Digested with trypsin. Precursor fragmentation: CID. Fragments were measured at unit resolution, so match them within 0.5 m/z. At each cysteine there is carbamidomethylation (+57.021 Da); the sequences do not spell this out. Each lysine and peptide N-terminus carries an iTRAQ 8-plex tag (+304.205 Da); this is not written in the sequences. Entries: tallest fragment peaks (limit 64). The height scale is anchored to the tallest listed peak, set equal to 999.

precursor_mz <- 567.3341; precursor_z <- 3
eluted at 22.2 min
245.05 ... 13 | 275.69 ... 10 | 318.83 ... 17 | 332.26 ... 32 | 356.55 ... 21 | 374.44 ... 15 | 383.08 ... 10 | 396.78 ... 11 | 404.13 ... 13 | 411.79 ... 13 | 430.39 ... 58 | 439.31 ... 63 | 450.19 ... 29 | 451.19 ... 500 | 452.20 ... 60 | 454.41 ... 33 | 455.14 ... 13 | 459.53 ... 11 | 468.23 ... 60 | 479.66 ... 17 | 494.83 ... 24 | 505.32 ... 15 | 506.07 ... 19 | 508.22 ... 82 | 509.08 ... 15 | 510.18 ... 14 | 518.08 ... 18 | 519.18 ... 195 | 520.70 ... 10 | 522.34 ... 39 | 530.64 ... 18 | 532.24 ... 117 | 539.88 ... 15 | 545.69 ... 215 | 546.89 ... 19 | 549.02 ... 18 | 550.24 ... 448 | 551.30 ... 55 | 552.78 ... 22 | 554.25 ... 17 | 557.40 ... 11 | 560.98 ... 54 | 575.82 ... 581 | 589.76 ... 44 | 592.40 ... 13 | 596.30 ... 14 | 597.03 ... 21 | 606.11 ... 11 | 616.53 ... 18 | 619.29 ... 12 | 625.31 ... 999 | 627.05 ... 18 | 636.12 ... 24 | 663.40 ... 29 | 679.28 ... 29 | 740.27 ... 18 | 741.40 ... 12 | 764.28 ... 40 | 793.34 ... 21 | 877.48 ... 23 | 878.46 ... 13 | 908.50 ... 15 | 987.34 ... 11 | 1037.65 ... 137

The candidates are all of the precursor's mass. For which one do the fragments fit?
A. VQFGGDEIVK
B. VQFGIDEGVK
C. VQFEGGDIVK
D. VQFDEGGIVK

A. Matched b and y ions stand at 13 for A, 6 for B, 9 for C and 9 for D.

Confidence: 0.99
Annotation: 332.26 (y3^2+), 451.19 (y1), 452.20 (y1 isotope), 454.41 (y5^2+), 519.18 (b7^2+), 532.24 (b2), 550.24 (y2), 551.30 (y2 isotope), 575.82 (b8^2+), 625.31 (b9^2+), 663.40 (y3), 679.28 (b3), 793.34 (b5)